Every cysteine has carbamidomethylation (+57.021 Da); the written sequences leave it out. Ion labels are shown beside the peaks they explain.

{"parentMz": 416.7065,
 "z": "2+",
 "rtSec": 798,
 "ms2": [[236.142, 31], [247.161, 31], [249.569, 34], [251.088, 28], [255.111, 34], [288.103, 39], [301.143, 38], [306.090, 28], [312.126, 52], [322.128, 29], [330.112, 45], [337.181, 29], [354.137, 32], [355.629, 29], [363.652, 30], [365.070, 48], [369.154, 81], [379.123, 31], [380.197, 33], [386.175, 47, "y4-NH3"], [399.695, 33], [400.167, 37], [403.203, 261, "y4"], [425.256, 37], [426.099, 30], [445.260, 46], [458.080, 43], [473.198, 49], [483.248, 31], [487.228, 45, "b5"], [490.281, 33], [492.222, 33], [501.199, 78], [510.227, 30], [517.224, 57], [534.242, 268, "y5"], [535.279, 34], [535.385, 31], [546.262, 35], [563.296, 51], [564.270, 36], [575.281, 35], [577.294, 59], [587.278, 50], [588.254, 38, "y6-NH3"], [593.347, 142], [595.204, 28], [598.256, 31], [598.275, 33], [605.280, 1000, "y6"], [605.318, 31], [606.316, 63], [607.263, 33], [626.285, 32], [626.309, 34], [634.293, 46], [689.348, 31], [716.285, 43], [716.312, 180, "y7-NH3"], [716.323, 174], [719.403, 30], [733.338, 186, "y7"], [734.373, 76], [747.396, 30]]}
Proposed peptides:
  VQAMGGNR, very high
Theoretical neutral mass: 831.4021 Da; Cleavages seen: 5 of 7; Protein match: 3-hydroxyisobutyrate dehydrogenase (CCNA_01645, A0A0H3C9X7); Position in protein: 265-272; Order taken from the database: G6-R8

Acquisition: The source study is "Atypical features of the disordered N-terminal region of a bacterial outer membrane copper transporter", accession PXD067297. The sample is from Caulobacter vibrioides NA1000. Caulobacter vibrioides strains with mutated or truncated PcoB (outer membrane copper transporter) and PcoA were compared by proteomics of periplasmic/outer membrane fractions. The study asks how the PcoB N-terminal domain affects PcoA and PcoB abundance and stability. Experimental condition: strain: NA1000; medium: PYE. The enzyme used for digestion was trypsin. The experiment used timsTOF Pro as its mass spectrometer.